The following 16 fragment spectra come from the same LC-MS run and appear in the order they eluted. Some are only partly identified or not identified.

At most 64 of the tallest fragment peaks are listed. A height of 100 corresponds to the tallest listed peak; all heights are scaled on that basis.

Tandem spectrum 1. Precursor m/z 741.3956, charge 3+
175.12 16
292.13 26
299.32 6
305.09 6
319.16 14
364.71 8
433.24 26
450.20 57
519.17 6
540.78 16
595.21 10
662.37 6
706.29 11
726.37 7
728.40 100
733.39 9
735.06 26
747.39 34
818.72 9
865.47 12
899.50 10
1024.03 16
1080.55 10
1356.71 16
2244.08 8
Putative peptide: IRTEASIQLESQHPEAQKR selected as M+1 (confidence 0.90)
Fragment matches:
y1 175.12
y6^2 364.71
y7^2 433.24
y9^2 540.78
y6 728.40
parent-18^3 735.06
b13^2 747.39
y7 865.47
b8 899.50
b18^2 1024.03
y9 1080.55
b12 1356.71

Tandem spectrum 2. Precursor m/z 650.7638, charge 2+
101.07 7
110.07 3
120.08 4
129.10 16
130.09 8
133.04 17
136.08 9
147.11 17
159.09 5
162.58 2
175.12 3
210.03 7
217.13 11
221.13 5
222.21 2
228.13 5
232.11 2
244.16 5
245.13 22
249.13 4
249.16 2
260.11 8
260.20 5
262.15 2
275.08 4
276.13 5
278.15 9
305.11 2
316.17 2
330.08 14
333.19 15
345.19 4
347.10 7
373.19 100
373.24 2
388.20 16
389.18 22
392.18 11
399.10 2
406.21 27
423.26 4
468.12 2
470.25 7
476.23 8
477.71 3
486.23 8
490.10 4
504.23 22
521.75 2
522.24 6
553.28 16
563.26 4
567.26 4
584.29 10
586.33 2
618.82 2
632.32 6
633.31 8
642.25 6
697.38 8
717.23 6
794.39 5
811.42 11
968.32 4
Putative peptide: C[Pyro-carbamidomethyl]DAC[Carbamidomethyl]NLNHWK (confidence 0.75)
Fragment matches:
imm(H) 110.07
y1-18 129.10
y1-17 130.09
imm(C(cam)) 133.04
y1 147.11
imm(W) 159.09
y2-17 316.17
b3 330.08
y2 333.19
DAC[Carbamidomethyl] internal 347.10
y6^2 406.21
y3 470.25
y7-17^2 477.71
y7^2 486.23
b4 490.10
y8^2 521.75
y4-17 567.26
y4 584.29
parent-17^2 642.25
y5 697.38
b6 717.23
y6-17 794.39
y6 811.42
b8 968.32

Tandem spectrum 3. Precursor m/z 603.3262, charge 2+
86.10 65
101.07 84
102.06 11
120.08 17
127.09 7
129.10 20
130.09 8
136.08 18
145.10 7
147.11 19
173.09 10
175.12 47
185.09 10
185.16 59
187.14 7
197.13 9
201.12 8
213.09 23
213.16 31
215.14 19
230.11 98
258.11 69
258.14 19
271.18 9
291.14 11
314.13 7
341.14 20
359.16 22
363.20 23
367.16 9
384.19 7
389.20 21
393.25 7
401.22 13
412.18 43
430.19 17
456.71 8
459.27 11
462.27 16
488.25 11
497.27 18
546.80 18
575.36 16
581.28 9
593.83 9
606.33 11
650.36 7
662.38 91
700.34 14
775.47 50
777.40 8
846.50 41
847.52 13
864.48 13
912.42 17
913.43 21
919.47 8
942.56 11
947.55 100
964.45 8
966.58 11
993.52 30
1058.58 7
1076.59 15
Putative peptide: unidentified

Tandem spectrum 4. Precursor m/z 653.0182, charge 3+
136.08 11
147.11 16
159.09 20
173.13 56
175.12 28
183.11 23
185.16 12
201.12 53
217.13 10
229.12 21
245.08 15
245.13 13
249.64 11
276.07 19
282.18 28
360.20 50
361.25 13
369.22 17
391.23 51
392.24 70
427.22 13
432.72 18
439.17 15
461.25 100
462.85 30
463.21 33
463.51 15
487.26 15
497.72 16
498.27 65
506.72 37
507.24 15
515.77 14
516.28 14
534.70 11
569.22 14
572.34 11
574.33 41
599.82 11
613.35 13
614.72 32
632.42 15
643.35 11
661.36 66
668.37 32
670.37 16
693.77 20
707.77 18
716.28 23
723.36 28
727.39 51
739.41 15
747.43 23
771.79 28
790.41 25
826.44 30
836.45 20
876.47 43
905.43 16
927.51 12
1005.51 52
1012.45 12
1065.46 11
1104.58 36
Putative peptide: HIHALIESEVSAGIPPER selected as M+2 (confidence 0.90)
Fragment matches:
y1 175.12
y4^2 249.64
y4 498.27
b9^2 515.77
b9^2+i 516.28
b5 572.34
b11-18^2 599.82
y6 668.37
y7 739.41
y8 826.44

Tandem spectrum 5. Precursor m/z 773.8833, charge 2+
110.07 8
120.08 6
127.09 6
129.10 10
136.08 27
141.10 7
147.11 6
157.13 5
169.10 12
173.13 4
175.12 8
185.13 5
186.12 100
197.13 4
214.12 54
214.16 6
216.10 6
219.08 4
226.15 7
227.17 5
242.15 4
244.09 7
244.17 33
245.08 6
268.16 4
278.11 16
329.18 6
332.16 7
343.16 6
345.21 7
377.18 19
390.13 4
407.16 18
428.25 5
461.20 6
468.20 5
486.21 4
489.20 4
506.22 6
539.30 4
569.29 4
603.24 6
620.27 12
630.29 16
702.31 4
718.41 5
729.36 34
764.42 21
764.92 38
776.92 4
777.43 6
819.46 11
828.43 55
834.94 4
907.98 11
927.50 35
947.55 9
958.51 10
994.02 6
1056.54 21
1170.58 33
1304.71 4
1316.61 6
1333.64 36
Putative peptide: NVYNEVVVN[Ammonia-loss]GMTPK (confidence 0.70)
Fragment matches:
y1-18 129.10
imm(Y) 136.08
y1 147.11
a2 186.12
b2 214.12
NE-28 internal 216.10
y2-18 226.15
NE internal 244.09
y2 244.17
YN internal 278.11
NEV internal 343.16
y3 345.21
b3 377.18
YNE internal 407.16
VYNE internal 506.22
b5-17 603.24
b5 620.27
y6 630.29
b6-17 702.31
y7 729.36
y8 828.43
y9 927.50
y10 1056.54
y11 1170.58
y12-17 1316.61
y12 1333.64

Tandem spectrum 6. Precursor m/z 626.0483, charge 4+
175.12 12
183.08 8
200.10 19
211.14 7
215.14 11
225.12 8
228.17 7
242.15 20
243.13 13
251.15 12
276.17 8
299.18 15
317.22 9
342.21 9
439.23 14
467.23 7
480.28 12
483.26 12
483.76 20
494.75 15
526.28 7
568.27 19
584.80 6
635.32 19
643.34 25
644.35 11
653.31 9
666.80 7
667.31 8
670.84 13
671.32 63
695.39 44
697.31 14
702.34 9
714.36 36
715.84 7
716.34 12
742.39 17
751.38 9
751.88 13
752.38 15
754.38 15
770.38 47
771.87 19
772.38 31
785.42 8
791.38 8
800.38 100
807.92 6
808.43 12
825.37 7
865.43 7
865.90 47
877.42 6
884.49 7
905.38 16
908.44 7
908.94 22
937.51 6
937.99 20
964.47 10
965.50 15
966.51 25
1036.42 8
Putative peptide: HLESFGVMGDSATAMRDPIFYR selected as M+1 (confidence 0.99)
Fragment matches:
y1 175.12
PI internal 211.14
y3^2 243.13
b2 251.15
a4 439.23
b4 467.23
y7^2 483.76
y9^2 584.80
y10^2 635.32
b6-18 653.31
b13^2 666.80
b13^2+i 667.31
y11^2 670.84
b6 671.32
y5 695.39
y12^2 714.36
a7 742.39
b7-18 752.38
b7 770.38
y13^2 771.87
y14-18^2 791.38
y14^2 800.38
y15^2 865.90
y7 966.51

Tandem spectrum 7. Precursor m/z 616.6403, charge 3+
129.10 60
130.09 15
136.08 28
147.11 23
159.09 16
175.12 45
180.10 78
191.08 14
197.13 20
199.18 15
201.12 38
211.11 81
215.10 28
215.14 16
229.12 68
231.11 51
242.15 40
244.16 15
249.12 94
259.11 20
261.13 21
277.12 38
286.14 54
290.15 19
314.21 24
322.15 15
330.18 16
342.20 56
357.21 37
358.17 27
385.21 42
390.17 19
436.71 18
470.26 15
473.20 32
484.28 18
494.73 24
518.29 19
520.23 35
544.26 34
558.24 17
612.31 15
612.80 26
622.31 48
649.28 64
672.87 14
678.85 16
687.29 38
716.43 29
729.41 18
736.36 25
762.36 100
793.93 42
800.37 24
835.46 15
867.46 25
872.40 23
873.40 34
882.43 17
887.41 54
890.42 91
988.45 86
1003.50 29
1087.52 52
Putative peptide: EFVDLGVVTSIEC[Carbamidomethyl]NHK selected as M+1 (confidence 0.99)
Fragment matches:
y1-18 129.10
y1-17 130.09
y1 147.11
a2 249.12
b2-18 259.11
b2 277.12
DLG internal 286.14
GVVT internal 357.21
b3-18 358.17
VDLG internal 385.21
b4-18 473.20
y8^2 494.73
y9^2 544.26
y4 558.24
y11^2 622.31
y12^2 678.85
y5 687.29
y13^2 736.36
y6 800.37
y7 887.41
y8 988.45
y9 1087.52

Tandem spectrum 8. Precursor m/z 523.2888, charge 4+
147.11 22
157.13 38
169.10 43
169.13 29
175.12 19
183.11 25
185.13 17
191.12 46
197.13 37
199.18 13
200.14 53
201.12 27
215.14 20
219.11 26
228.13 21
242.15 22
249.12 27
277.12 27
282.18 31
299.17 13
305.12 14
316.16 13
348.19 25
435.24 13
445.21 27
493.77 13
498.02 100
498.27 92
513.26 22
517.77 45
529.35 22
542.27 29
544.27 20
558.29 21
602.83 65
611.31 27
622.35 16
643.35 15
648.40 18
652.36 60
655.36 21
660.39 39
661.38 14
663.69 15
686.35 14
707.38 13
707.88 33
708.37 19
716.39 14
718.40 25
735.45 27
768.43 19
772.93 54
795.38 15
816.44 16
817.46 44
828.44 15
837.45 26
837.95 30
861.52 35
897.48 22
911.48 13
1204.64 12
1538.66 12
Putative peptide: VPAFELQVGLHELLGHGSGK selected as M+2 (confidence 0.99)
Fragment matches:
y1 147.11
a2 169.13
b2 197.13
PAF internal 316.16
y4 348.19
y13^3 435.24
PAFE internal 445.21
y19^4 498.02
y19^4+i 498.27
y10^2 517.77
y6 542.27
b5 544.27
PAFEL internal 558.29
y12^2 602.83
y13-18^2 643.35
y13^2 652.36
y7 655.36
y19^3 663.69
PAFELQ internal 686.35
y14-18^2 707.38
y14-17^2 707.88
y14^2 716.39
y8 768.43
y15^2 772.93
y16-18^2 828.44
y16^2 837.45
y16^2+i 837.95
y9 897.48
y12 1204.64

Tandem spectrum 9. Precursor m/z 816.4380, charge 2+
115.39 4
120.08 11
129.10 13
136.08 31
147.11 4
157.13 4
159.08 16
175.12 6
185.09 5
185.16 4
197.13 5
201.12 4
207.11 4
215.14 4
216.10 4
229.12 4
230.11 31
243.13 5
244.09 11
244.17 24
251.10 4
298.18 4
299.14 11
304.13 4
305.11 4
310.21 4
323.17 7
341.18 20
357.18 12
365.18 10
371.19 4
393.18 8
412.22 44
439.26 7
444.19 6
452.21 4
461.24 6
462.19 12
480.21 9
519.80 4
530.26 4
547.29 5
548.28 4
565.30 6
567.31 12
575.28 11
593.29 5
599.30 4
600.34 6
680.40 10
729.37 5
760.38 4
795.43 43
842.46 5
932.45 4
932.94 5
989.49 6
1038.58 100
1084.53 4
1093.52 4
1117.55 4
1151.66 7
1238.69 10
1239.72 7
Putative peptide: TGAYSIPVLEQIDPK selected as M+1 (confidence 0.99)
Fragment matches:
y1-18 129.10
imm(Y) 136.08
y1 147.11
b2 159.08
PV internal 197.13
SI internal 201.12
LE-28 internal 215.14
ID internal 229.12
b3 230.11
LE internal 243.13
y2 244.17
YS internal 251.10
SIP internal 298.18
IPV internal 310.21
y3-18 341.18
QID internal 357.18
a4 365.18
LEQ internal 371.19
b4 393.18
PVLE internal 439.26
a5 452.21
YSIP internal 461.24
b5-18 462.19
b5 480.21
y9^2 519.80
a6 565.30
PVLEQ internal 567.31
b6-18 575.28
b6 593.29
y5 600.34
PVLEQI internal 680.40
y6 729.37
y7 842.46
y9 1038.58
y10 1151.66
y11 1238.69

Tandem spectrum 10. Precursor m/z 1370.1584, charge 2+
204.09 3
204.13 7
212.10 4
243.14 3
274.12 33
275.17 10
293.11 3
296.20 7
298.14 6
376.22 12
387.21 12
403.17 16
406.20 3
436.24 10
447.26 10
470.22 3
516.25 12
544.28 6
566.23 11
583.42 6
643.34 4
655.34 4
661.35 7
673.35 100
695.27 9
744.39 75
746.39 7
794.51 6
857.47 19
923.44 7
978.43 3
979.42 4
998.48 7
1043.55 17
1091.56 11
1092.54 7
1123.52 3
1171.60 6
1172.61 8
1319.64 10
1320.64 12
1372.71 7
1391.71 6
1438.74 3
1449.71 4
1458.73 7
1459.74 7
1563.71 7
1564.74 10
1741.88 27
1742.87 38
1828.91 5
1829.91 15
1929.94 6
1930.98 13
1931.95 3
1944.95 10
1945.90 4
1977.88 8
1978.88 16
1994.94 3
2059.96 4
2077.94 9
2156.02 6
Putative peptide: IC[Carbamidomethyl]IEYETSPDASSLQ[Deamidated]WIAPEATAGK selected as M+1 (confidence 0.50) / IC[Carbamidomethyl]IEYETSPDASSLQWIAPEATAGK selected as M+2 (confidence 0.40)
The 1 Da shift has two readings: isotope or deamidation.
Fragment matches (best match):
y2 204.13
IE internal 243.14
b2 274.12
y3 275.17
EY internal 293.11
APE internal 298.14
y4 376.22
b3 387.21
C[Carbamidomethyl]IE internal 403.17
IEY internal 406.20
y5 447.26
PEATA internal 470.22
b4 516.25
C[Carbamidomethyl]IEY internal 566.23
y12^2 643.34
y7-18 655.34
y7 673.35
y8 744.39
y9 857.47
b8-18 978.43
y10 1043.55
y11 1172.61
y13 1372.71
y14 1459.74
y17 1742.87
y18 1829.91
b17-17 1977.88
b17-17+i 1978.88
b17 1994.94
y20 2059.96

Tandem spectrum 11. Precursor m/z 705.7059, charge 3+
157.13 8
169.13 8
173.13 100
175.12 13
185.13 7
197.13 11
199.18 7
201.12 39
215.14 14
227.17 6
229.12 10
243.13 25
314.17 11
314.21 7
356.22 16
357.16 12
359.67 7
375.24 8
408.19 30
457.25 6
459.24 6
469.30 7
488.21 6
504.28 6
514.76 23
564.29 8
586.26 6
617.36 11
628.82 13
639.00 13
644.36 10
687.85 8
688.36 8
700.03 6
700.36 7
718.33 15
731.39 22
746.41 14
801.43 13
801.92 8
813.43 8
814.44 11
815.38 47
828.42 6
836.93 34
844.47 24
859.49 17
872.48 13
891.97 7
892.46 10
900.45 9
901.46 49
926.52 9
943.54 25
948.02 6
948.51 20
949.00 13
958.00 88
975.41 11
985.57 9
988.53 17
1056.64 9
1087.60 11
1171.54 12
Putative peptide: no peptide assigned

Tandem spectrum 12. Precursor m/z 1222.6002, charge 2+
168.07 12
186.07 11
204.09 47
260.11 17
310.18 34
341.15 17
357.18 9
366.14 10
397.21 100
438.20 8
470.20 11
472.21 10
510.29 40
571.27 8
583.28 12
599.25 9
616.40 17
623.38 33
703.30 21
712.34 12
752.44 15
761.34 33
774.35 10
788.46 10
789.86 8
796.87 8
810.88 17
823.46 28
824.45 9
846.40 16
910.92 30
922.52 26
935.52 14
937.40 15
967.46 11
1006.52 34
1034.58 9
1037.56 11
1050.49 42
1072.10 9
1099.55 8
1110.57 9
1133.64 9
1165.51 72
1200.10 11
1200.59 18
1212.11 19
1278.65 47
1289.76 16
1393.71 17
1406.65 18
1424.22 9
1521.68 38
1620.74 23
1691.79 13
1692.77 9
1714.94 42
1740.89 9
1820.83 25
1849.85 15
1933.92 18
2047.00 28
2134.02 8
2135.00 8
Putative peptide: TNTDRDAYIDIQDVAELISYK selected as M+1 (confidence 0.99)
Fragment matches:
y2 310.18
DIQ internal 357.18
y3 397.21
DIQD internal 472.21
y4 510.29
y5 623.38
b6 703.30
b13^2 761.34
b7 774.35
b14^2 810.88
y7 823.46
b15^2 846.40
b16^2 910.92
y8 922.52
b8 937.40
b17^2 967.46
y17^2 1006.52
y9 1037.56
b9 1050.49
b10 1165.51
y12 1393.71
b12 1406.65
b13 1521.68
b14 1620.74
b15 1691.79
y15 1740.89
b16 1820.83
b17 1933.92
b18 2047.00
b19 2134.02

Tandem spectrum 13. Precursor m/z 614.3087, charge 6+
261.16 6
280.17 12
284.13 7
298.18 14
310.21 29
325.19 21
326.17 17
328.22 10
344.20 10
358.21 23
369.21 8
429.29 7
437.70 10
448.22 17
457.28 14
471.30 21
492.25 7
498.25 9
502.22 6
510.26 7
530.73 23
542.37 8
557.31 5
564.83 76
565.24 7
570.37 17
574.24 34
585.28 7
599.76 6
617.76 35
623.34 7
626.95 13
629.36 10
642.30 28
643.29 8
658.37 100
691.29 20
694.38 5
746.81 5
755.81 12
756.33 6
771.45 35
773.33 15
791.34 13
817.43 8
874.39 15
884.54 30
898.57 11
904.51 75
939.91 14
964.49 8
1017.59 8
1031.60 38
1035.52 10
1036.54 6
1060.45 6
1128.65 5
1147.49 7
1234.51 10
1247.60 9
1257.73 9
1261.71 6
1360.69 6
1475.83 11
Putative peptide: LTLLSTIRPDFFAPDLPSIAEFSSGETMGHSADR selected as M+2 (confidence 0.99)
Fragment matches:
LPS-18 internal 280.17
APD internal 284.13
LPS internal 298.18
b3-18 310.21
PDL internal 326.17
b3 328.22
PSIA internal 369.21
y8^2 437.70
y4 448.22
PSIAE internal 498.25
y9^2 502.22
PDLPS internal 510.26
y10^2 530.73
y11-18^2 565.24
y11^2 574.24
y5 585.28
y12^2 617.76
PDLPSI internal 623.34
y18^3 626.95
b11^2 629.36
y6 642.30
y13^2 691.29
b12-17^2 694.38
y14-18^2 746.81
y14^2 755.81
y7 773.33
y15^2 791.34
y8 874.39
b8 898.57
y18^2 939.91
y10 1060.45
y11 1147.49
y12 1234.51
b11 1257.73
b13 1475.83

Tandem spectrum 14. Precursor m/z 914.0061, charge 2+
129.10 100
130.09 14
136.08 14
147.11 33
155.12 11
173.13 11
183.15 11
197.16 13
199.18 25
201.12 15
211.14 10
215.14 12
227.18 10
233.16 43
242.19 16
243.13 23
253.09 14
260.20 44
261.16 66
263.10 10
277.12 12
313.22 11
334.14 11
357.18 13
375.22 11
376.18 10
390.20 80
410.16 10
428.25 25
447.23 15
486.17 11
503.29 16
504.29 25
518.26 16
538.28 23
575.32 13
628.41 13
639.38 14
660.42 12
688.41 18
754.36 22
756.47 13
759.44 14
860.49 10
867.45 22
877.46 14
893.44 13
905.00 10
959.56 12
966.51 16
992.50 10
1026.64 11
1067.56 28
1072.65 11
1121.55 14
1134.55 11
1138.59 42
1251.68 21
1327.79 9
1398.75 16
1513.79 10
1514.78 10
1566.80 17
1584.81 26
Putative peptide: KIADFLATVLSEYDIK selected as M+1 (confidence 0.99)
Fragment matches:
y1-18 129.10
y1-17 130.09
imm(Y) 136.08
y1 147.11
TV-28 internal 173.13
TV internal 201.12
FL-28 internal 233.16
b2 242.19
y2 260.20
FL internal 261.16
DF internal 263.10
b3 313.22
ADF internal 334.14
y3 375.22
DFL internal 376.18
b4 428.25
IADF internal 447.23
y4 538.28
b5 575.32
b6 688.41
y6 754.36
b7 759.44
b8 860.49
y7 867.45
b9 959.56
y8 966.51
y9 1067.56
b10 1072.65
y10 1138.59
y11 1251.68
y12 1398.75
y13 1513.79
y13+i 1514.78
b14 1566.80
y14 1584.81

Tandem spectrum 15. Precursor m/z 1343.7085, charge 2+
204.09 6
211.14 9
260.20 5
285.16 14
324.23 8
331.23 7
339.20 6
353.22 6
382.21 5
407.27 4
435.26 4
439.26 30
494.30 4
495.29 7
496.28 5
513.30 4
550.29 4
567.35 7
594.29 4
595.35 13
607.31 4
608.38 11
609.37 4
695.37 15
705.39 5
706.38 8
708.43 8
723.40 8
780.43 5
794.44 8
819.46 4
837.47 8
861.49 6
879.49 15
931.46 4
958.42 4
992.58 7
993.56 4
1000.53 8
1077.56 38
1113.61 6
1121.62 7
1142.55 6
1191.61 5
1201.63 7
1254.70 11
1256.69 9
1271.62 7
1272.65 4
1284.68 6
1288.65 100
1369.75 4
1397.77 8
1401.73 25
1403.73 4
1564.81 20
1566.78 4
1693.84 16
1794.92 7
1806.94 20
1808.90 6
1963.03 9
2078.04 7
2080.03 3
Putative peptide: GVQPLLDGVLEYLPNPGEVSNYALK selected as M+1 (confidence 0.99)
Fragment matches:
PL internal 211.14
y2 260.20
b3 285.16
PLL internal 324.23
y3 331.23
QPL internal 339.20
b4 382.21
PLLD internal 439.26
y4 494.30
b5 495.29
PLLDG internal 496.28
PNPGEV internal 594.29
PLLDGV internal 595.35
b6 608.38
y6 695.37
b7-18 705.39
b7-17 706.38
b7 723.40
b8 780.43
y7 794.44
b9-18 861.49
b9 879.49
b10 992.58
y10 1077.56
b11 1121.62
y11 1191.61
a12 1256.69
y12-17 1271.62
b12 1284.68
y12 1288.65
b13 1397.77
y13 1401.73
y14 1564.81
y15 1693.84
y16 1806.94
y18 1963.03
y19 2078.04

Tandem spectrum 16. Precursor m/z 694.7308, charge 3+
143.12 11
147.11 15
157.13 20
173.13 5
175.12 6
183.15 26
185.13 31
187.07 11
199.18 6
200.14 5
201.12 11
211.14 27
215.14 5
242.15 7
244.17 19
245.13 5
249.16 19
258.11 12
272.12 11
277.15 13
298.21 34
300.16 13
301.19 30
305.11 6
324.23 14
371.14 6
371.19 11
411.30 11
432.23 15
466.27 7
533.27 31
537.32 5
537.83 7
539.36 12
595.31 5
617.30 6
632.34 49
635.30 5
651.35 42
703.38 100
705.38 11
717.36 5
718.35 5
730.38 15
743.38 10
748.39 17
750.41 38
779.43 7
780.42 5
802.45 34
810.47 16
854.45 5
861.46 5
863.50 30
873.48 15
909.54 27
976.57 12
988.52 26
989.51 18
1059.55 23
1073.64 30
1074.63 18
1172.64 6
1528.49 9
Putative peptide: IYADATLIFPLIVGQTFAK selected as M+1 (confidence 0.99)
Fragment matches:
y1 147.11
y2-18 200.14
y2-17 201.12
a2 249.16
ADA internal 258.11
b2 277.15
PLI internal 324.23
y4 466.27
y10^2 537.32
y10^2+i 537.83
b6-18 617.30
b6 635.30
y6 651.35
b7-18 730.38
b7 748.39
y7 750.41
b8 861.46
y8 863.50
y9 976.57
y10 1073.64

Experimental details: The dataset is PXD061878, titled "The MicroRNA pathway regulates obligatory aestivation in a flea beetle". Sample origin: Psylliodes chrysocephalus. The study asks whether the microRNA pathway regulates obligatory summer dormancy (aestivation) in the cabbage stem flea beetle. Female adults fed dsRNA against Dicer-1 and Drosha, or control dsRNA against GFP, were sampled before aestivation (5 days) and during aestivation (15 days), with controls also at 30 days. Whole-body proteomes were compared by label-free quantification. Experimental condition: material: whole body, adult females (pool of 4). The enzyme used for digestion was trypsin. Tandem mass spectra were obtained on Q Exactive by means of HCD fragmentation.